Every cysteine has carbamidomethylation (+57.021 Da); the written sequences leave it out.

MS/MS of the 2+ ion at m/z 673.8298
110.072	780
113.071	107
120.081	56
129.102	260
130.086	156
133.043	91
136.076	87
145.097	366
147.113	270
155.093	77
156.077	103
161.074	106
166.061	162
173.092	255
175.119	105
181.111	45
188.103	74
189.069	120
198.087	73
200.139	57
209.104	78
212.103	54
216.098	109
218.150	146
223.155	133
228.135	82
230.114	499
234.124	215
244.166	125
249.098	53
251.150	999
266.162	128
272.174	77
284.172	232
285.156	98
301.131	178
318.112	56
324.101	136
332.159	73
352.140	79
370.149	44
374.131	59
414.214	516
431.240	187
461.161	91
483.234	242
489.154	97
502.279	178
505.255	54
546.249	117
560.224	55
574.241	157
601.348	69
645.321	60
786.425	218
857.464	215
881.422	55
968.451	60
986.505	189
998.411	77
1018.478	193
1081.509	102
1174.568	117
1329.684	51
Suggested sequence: TAGMEAGQVAFHK
Assignment confidence: 0.99
Modifications: none; Precursor mass error: +0.1 ppm; Matched intensity: 52%; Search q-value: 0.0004; Observed mass: 1345.645 Da
Annotation: immonium H (110.072); immonium F (120.081); y(1)-H2O (129.102); y(1)-NH3 (130.086); a(2) (145.097); y(1) (147.113); internal-GM-CO (161.074); b(2) (173.092); internal-GM (189.069); internal-QV-CO (200.139); b(3)-H2O (212.103); internal-QV (228.135); b(3) (230.114); y(2)-H2O (266.162); y(2) (284.172); internal-GQV (285.156); internal-GME (318.112); y(3)-NH3 (414.214); y(3) (431.240); y(4) (502.279); y(5) (601.348); y(7) (786.425); y(8) (857.464); y(9) (986.505); y(11) (1174.568)

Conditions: The study's record names Spodoptera frugiperda and Trichoplusia ni. The sample: strain: Sf21; material: cells; extract: tryptic peptides, high pH reversed-phase prefractionated; method: MaxQuant Andromeda peak list, HCD FTMS. Proteolytic enzyme: trypsin. The peak lists were processed by MaxQuant, which moves fragments of known charge to their 1+ m/z.